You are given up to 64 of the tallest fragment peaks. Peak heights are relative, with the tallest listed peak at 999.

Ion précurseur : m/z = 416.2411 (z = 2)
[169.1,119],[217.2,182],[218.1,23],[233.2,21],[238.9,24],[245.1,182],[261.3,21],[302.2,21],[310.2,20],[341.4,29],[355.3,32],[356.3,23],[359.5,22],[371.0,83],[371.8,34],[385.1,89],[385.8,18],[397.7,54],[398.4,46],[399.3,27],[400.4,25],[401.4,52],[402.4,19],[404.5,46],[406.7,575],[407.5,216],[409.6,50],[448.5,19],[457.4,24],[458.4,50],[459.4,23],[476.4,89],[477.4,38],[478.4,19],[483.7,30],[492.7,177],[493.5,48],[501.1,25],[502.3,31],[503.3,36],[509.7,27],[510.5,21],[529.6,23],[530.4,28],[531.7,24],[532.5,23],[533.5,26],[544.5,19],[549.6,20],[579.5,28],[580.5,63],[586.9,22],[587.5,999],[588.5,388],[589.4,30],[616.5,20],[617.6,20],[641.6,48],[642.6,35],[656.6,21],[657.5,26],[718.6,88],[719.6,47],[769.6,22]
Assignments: 217.2 is a2, 245.1 is b2, 302.2 is b3, 401.4 is y3, 402.4 is y3 13C, 530.4 is y4, 544.5 is b5, 587.5 is y5, 588.5 is y5 13C, 657.5 is b6, 718.6 is y6, 719.6 is y6 13C
Top hit: LMGEIIR
ID confidence: moderate
Runners-up: LMGELLR (very weak)

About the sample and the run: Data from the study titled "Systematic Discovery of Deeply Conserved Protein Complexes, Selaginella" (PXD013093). Sample organism: Selaginella moellendorffii. Conditions of this sample: run type: fraction series; material: green tissue; extract: native protein extract, size exclusion chromatography; fraction: SEC fraction 26. Proteins were proteolysed with trypsin. Run on Orbitrap Fusion Lumos. Fragments were measured at unit resolution, so match them within 0.5 m/z.